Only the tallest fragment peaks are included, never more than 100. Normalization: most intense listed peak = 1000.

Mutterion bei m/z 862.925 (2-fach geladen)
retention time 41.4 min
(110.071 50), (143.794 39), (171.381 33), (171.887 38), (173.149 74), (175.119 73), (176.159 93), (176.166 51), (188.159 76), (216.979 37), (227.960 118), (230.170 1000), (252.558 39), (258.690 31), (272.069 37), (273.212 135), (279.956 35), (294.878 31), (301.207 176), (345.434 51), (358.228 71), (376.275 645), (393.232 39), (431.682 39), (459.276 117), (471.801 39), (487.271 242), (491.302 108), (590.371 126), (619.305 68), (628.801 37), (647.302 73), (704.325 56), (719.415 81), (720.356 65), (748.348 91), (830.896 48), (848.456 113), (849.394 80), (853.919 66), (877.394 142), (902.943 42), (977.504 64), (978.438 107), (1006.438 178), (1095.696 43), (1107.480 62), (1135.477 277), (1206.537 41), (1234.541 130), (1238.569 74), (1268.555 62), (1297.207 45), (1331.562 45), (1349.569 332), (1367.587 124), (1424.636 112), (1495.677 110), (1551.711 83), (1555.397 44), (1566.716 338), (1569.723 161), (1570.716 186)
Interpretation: (tmt)-AGEC(cam)TEEEVDK(tmt)
ID confidence: 0.99
Elemental formula: C65[13C]8H119N15[15N]2O28S
Share of listed intensity explained: 66%
Cleavages seen: 10 of 10
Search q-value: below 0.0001
Precursor neutral mass: 1723.835 Da
Explained peaks: 230.17 = tag ion, 273.21 = a1+, 301.21 = b1+, 358.23 = b2+, 376.28 = y1+, 459.28 = a3+, 487.27 = b3+, 491.30 = y2+, 590.37 = y3+, 619.31 = a4+, 647.30 = b4+, 719.42 = y4+, 720.36 = a5+, 748.35 = b5+, 848.46 = y5+, 849.39 = a6+, 853.92 = prec-H2O++, 877.39 = b6+, 977.50 = y6+, 978.44 = a7+, 1006.44 = b7+, 1107.48 = a8+, 1135.48 = b8+, 1234.54 = b9+, 1238.57 = y8+, 1331.56 = b10-H2O+, 1349.57 = b10+, 1424.64 = y10+

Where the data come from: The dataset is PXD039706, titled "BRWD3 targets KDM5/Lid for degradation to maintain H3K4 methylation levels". The biological source of the sample is Drosophila melanogaster. Experimental condition: material: embryos; time: 18-24 h after egg laying; extract: anti-HA immunoprecipitation; mixed conditions: BRWD3-HA IP and Oregon-R control IP, 3 replicates each. The enzyme used for digestion was trypsin. The measurements used Orbitrap Fusion as the mass spectrometer and HCD for fragmentation.